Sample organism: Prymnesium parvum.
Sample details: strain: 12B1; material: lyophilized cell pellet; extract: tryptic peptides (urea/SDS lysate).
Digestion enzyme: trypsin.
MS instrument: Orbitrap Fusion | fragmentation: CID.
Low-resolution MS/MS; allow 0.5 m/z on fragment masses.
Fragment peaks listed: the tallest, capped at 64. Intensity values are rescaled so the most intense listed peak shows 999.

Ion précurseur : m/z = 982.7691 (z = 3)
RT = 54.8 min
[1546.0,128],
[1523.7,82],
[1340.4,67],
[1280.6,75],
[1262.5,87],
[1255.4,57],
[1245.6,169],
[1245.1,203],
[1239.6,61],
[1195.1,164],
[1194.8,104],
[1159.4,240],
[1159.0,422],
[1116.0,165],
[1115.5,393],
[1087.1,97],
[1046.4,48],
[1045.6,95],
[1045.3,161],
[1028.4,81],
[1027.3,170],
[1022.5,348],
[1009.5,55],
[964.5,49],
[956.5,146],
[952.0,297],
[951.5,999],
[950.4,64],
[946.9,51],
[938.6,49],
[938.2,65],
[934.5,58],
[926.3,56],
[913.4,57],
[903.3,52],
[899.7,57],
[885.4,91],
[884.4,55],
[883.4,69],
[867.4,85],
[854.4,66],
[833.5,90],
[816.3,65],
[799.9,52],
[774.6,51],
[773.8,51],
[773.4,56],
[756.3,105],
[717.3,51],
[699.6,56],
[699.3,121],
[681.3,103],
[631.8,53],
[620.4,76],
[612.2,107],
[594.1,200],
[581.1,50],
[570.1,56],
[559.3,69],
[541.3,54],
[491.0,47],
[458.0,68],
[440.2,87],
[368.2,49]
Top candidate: EAEGATASGEAAPASTPADEAEAKTEEAER
Confidence in the match: probable, 90%
PTMs: none | Chemical formula: C118H188N34O54 | Monoisotopic mass: 2945.3010 Da | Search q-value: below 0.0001 | Protein: Uncharacterized protein (AB1Y20_015322, A0AB34K049) | Species: Prymnesium parvum | Residues whose order the peaks leave open: E1-G4, P13-T16, P17-D19, E20-R30
Identified fragments: 1262.5 y11; 1546.0 y14; 951.5 y18++; 1022.5 y20++; 1087.1 y21++; 1115.5 y22++; 1159.0 y23++; 1194.8 y24++; 1245.1 y25++; 1280.6 y26++; 854.4 y26+++; 559.3 b6; 1045.6 b12; 440.2 b5-H2O; 541.3 b6-H2O; 885.4 b10-H2O; 956.5 b11-H2O; 867.4 y16++ or y27-H2O+++; 1046.4 b12 M+1